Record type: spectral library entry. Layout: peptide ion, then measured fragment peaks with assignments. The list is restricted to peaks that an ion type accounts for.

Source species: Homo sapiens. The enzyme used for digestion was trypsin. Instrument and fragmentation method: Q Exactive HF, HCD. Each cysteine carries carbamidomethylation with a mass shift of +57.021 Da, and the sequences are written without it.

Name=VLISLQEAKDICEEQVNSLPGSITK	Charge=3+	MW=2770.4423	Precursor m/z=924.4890
| m/z | intensità (%) | assegnazione |
| --- | --- | --- |
| 129.103 | 11.9 | y1-H2O+ |
| 133.044 | 4.7 | imm C(cam) |
| 147.113 | 3.7 | y1+ |
| 173.129 | 4.9 | IS-CO internal |
| 183.113 | 3.3 | IS-H2O internal |
| 185.165 | 29.6 | a2+ |
| 201.123 | 8.8 | IS internal |
| 213.160 | 42.1 | b2+ |
| 224.103 | 3.7 | PGS-H2O internal |
| 242.113 | 8.6 | PGS internal |
| 248.162 | 9.5 | y2+ |
| 258.110 | 4.8 | QE internal |
| 290.081 | 5.4 | CE internal |
| 296.197 | 5.1 | LIS-H2O internal |
| 314.210 | 3.5 | LIS internal |
| 315.167 | 3.3 | AKD internal |
| 326.245 | 6.2 | b3+ |
| 355.199 | 6.8 | SLPG internal |
| 361.247 | 3.4 | y3+ |
| 395.266 | 10.0 | b4-H2O+ |
| 413.276 | 7.6 | b4+ |
| 419.125 | 3.9 | CEE internal |
| 428.250 | 3.4 | AKDI internal |
| 448.279 | 4.2 | y4+ |
| 456.246 | 4.3 | PGSIT internal |
| 505.297 | 4.6 | y5+ |
| 584.342 | 6.0 | y6-H2O+ |
| 602.352 | 100.0 | y6+ |
| 715.434 | 7.8 | y7+ |
| 802.472 | 11.8 | y8+ |
| 854.497 | 3.4 | b8+ |
| 899.491 | 6.3 | y9-NH3+ |
| 916.509 | 29.0 | y9+ |
| 1015.580 | 13.4 | y10+ |
| 1097.622 | 9.8 | b10+ |
| 1143.633 | 3.6 | y11+ |
| 1210.713 | 9.1 | b11+ |
//
Chance of being right: 0.99

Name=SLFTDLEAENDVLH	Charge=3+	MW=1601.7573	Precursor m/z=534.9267
| m/z | intensità (%) | assegnazione |
| --- | --- | --- |
| 120.081 | 65.9 | imm F |
| 156.077 | 82.9 | y1+ |
| 173.093 | 10.2 | EA-CO internal |
| 173.129 | 100.0 | a2+ |
| 201.088 | 12.8 | EA internal |
| 201.123 | 36.1 | b2+ |
| 215.139 | 2.1 | LE-CO internal |
| 217.082 | 3.8 | TD internal |
| 221.128 | 10.9 | FT-CO internal |
| 229.118 | 6.9 | DL internal |
| 230.078 | 9.5 | ND internal |
| 231.113 | 10.8 | FT-H2O internal |
| 243.134 | 7.1 | LE internal |
| 249.125 | 7.6 | FT internal |
| 251.151 | 11.8 | y2-H2O+ |
| 269.160 | 42.8 | y2+ |
| 329.146 | 14.4 | NDV internal |
| 341.109 | 7.5 | END-H2O internal |
| 346.140 | 17.6 | FTD-H2O internal |
| 348.194 | 3.4 | b3+ |
| 359.120 | 3.0 | END internal |
| 364.151 | 20.3 | FTD internal |
| 368.230 | 8.7 | y3+ |
| 399.190 | 2.7 | y7++ |
| 430.159 | 6.6 | AEND internal |
| 431.228 | 2.4 | b4-H2O+ |
| 449.242 | 3.1 | b4+ |
| 477.234 | 2.3 | LFTD internal |
| 483.256 | 7.4 | y4+ |
| 546.255 | 7.0 | b5-H2O+ |
| 564.266 | 5.6 | b5+ |
| 597.298 | 16.3 | y5+ |
| 659.334 | 2.0 | b6-H2O+ |
| 708.333 | 7.6 | y6-H2O+ |
| 709.317 | 2.6 | y6-NH3+ |
| 726.343 | 8.1 | y6+ |
| 797.376 | 12.2 | y7+ |
| 926.421 | 2.6 | y8+ |
//
Chance of being right: 0.99

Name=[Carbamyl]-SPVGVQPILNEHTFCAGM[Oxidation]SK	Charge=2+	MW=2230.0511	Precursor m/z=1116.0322
| m/z | intensità (%) | assegnazione |
| --- | --- | --- |
| 129.103 | 11.8 | y1-H2O+ |
| 210.087 | 19.4 | b2-H2O+ |
| 228.098 | 15.3 | b2+ |
| 234.145 | 12.5 | y2+ |
| 254.150 | 56.8 | PVG internal |
| 285.156 | 12.8 | GVQ internal |
| 299.172 | 11.9 | a3+ |
| 327.166 | 19.6 | b3+ |
| 339.203 | 9.5 | QPI internal |
| 353.218 | 43.5 | PVGV internal |
| 384.187 | 74.2 | b4+ |
| 438.195 | 13.1 | y4+ |
| 481.277 | 72.1 | PVGVQ internal |
| 483.257 | 17.1 | b5+ |
| 509.240 | 9.4 | y5+ |
| 669.270 | 16.0 | y6+ |
| 752.340 | 12.1 | y7-CH4SO+ |
| 778.881 | 12.1 | y14-CH4SO++ |
| 810.882 | 14.9 | y14++ |
| 816.333 | 16.2 | y7+ |
| 853.386 | 12.5 | y8-CH4SO+ |
| 866.395 | 16.7 | y15-NH3++ |
| 917.377 | 20.8 | y8+ |
| 990.442 | 13.0 | y9-CH4SO+ |
| 1051.016 | 15.1 | y19++ |
| 1054.443 | 25.0 | y9+ |
| 1119.487 | 9.4 | y10-CH4SO+ |
| 1183.501 | 16.1 | y10+ |
| 1233.530 | 19.1 | y11-CH4SO+ |
| 1297.528 | 28.5 | y11+ |
| 1410.625 | 24.1 | y12+ |
| 1556.754 | 96.2 | y14-CH4SO+ |
| 1602.751 | 12.5 | y14-H2O+ |
| 1603.722 | 12.5 | y14-NH3+ |
| 1620.751 | 100.0 | y14+ |
| 1731.794 | 18.0 | y15-NH3+ |
//
Chance of being right: 0.90

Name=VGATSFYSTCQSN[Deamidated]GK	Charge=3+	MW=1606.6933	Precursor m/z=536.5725
| m/z | intensità (%) | assegnazione |
| --- | --- | --- |
| 120.081 | 45.4 | imm F |
| 129.103 | 46.1 | a2+ |
| 130.087 | 7.3 | y1-NH3+ |
| 133.044 | 11.3 | imm C(cam) |
| 136.076 | 100.0 | imm Y |
| 147.113 | 15.4 | y1+ |
| 157.099 | 9.8 | b2+ |
| 204.135 | 35.1 | y2+ |
| 319.164 | 10.1 | y3+ |
| 406.194 | 10.6 | y4+ |
| 516.239 | 8.6 | y5-H2O+ |
| 517.234 | 8.7 | y5-NH3+ |
| 694.282 | 7.5 | y6+ |
| 795.336 | 8.8 | y7+ |
| 882.368 | 10.6 | y8+ |
//
Chance of being right: 0.99